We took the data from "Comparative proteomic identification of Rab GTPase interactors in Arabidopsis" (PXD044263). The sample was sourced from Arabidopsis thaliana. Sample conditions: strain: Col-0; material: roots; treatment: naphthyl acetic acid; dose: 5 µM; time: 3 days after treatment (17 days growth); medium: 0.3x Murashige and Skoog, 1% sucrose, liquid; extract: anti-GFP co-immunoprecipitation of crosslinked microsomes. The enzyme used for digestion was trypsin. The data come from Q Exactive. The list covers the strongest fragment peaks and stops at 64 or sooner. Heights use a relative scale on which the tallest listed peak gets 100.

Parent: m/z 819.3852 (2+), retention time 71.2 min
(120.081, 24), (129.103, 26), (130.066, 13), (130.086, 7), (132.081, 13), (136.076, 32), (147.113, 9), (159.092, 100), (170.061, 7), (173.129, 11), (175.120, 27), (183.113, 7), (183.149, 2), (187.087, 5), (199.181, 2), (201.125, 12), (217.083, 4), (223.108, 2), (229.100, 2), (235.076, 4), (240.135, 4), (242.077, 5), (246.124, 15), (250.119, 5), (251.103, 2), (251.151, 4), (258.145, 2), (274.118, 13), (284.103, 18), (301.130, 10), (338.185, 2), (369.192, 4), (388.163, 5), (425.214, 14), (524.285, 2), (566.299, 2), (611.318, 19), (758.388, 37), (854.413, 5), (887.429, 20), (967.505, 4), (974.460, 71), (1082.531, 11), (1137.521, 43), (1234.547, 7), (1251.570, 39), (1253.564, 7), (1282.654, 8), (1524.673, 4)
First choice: ISWNYSEFSVSYR (0.99)
PTMs: none; Intensity explained: 76%; Bonds covered: 12 of 12; Stretches of unproven order: none
Annotated peaks: 120.081: Imm-F, 136.076: Imm-Y, 159.092: Imm-W, 173.129: a2, 175.120: y1, 183.113: b2-H2O, 201.125: b2, 217.083: internal SE, 223.108: internal YS-CO, 246.124: internal SW-CO, 251.103: internal YS, 274.118: internal SW, 301.130: internal WN, 338.185: y2, 369.192: b3-H2O, 388.163: internal SWN, 425.214: y3, 524.285: y4, 611.318: y5, 758.388: y6, 887.429: y7, 974.460: y8, 1137.521: y9, 1234.547: y10-NH3, 1251.570: y10, 1524.673: y12